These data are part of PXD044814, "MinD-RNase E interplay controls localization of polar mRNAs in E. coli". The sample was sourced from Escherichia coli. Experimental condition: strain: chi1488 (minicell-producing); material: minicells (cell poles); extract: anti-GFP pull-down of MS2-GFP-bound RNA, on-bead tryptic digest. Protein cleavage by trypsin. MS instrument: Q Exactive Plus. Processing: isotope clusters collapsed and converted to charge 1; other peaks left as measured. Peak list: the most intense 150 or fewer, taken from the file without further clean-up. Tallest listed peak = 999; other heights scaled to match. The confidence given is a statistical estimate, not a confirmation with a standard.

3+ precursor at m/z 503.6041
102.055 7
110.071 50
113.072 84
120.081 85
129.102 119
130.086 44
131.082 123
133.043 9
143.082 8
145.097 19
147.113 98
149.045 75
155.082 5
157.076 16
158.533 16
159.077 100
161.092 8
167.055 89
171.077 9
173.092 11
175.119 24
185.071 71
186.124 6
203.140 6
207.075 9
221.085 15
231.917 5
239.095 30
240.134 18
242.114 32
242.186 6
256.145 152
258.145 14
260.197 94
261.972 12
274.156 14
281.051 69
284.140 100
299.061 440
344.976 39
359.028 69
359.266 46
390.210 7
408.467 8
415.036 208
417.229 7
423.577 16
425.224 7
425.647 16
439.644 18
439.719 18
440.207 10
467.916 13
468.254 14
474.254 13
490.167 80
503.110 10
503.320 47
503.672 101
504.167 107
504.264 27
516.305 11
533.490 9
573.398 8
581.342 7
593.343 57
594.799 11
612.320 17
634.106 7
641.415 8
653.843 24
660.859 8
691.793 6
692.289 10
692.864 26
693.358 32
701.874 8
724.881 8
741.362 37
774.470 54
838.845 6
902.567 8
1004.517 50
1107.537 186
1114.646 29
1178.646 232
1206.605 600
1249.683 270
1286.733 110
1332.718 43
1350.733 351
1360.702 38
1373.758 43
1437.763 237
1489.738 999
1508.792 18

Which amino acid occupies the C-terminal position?
Lysine (K)

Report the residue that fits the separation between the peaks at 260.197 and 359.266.
Spacing 99.069 -> valine (V), residue mass 99.068.

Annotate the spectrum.
147.113 (y1); 260.197 (y2); 359.266 (y3); 573.398 (y5); 774.470 (y7); 902.567 (y8); 516.305 (y9++); 1178.646 (y10); 1249.683 (y11); 1350.733 (y12); 1437.763 (y13); 159.077 (b2); 129.102 (y1-H2O); 130.086 (y1-NH3); 242.186 (y2-H2O); 1114.646 (y10-CH4SO); 1286.733 (y12-CH4SO); 1332.718 (y12-H2O); 1373.758 (y13-CH4SO); 242.114 (b3-H2O); 131.082 (a2); 1508.792 (p); 102.055 (imm(E))

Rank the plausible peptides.
ASTAM(+15.99)EKSNTIVLK
Posterior probability: 99%
Close rivals: none found

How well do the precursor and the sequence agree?
The calculated m/z is 503.6045, so the error is -0.7 ppm.

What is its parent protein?
Large ribosomal subunit protein uL23 (rplW, P0ADZ2), residues 20 to 33.